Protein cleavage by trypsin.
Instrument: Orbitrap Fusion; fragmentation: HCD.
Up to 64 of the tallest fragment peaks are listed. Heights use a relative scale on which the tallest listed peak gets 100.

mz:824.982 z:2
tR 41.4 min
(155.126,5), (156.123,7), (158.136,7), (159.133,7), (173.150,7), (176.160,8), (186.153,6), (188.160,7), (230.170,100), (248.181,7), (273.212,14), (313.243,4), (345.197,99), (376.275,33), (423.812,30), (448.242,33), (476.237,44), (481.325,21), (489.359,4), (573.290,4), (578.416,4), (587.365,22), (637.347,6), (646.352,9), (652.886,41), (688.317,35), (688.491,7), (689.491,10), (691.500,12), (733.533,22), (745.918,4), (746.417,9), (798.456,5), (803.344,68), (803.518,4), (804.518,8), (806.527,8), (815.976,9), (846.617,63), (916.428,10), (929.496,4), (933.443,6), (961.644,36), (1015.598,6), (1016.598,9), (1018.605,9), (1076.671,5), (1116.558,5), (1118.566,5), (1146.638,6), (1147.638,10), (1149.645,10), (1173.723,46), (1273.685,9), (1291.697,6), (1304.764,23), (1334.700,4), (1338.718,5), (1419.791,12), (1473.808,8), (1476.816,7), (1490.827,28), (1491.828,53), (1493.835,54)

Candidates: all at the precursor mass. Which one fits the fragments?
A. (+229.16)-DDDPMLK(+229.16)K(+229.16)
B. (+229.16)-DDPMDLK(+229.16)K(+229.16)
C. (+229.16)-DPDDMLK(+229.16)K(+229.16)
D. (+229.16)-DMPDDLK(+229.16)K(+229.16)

The answer is D, (+229.16)-DMPDDLK(+229.16)K(+229.16).

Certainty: high
Annotation:
- intact tag, 230.170
- b1, 345.197
- b5, 803.344
- y3, 846.617
- y6, 1173.723
- b2, 476.237
- y7(2+), 652.886
- y4, 961.644
- b4, 688.317
- a2, 448.242
- y1, 376.275
- y7, 1304.764
- y2, 733.533
- y6(2+), 587.365
- y4(2+), 481.325
- b6, 916.428
- p-18(2+), 815.976
- b7, 1273.685
- b7(2+), 637.347
- y5, 1076.671
- int. PDDLK(+229.16), 798.456
- b3, 573.290